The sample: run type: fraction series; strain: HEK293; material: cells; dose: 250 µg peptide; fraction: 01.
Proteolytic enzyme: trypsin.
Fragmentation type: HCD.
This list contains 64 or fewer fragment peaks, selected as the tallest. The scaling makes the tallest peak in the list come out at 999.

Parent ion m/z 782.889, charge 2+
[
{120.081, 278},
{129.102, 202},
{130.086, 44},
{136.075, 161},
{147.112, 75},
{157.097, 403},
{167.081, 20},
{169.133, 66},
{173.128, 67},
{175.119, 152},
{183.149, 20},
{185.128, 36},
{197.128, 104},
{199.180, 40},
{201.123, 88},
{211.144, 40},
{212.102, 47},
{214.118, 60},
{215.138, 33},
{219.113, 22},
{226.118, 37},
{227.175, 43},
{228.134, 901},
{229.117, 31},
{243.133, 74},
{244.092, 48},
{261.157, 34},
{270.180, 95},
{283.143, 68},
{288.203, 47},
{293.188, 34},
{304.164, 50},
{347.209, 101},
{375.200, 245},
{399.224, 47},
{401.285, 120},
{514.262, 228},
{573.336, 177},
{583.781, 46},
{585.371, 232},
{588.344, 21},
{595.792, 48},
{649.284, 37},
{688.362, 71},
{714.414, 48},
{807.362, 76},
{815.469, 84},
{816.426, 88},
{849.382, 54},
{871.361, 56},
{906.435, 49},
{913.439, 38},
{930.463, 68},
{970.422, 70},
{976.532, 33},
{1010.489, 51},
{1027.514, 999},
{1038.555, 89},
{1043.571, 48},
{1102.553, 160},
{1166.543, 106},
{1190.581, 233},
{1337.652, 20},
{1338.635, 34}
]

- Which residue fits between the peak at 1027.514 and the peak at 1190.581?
  The spacing of 163.067 matches tyrosine (Y), whose residue mass is 163.063.

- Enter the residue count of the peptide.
  The peptide has 13 residues.

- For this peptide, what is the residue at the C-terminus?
  Residue: arginine (R).

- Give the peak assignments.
  y1+ +R at 175.119 | y2+ +L at 288.203 | y3+ +I at 401.285 | y5+ +GD at 573.336 | y6+ +D at 688.362 | y7+ +Q at 816.426 | y8+ +N at 930.463 | y9+ +P at 1027.514 | y9++ at 514.262 | y10+ +Y at 1190.581 | y10++ at 595.792 | y11+ +F at 1337.652 | b1+ +[+43.0058]-L at 157.097 | b2+ +A at 228.134 | b3+ +F at 375.200 | y8-NH3+ at 913.439 | y9-NH3+ at 1010.489 | a1+ at 129.102 | a3+ at 347.209 | internal IL-CO at 199.180 | internal DI-CO at 201.123 | internal PN at 212.102 | internal AF at 219.113 | internal IL at 227.175 | internal DI at 229.117 | internal QD at 244.092 | internal GDIL at 399.224 | imm. F at 120.081 | imm. Y at 136.075

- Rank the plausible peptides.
  1. [+43.0058]-LAFYPNQDGDILR [high]

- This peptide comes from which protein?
  GTPase-activating protein and VPS9 domain-containing protein 1 (GAPVD1, Q14C86), residues 1328 to 1340.

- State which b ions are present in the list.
  b1, b2 and b3.

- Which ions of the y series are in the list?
  y1, y2, y3, y5, y6, y7, y8, y9, y10 and y11.

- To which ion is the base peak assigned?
  At m/z 1027.514 the ion is y9+, which denotes the last 9 residues (PNQDGDILR), charge 1+.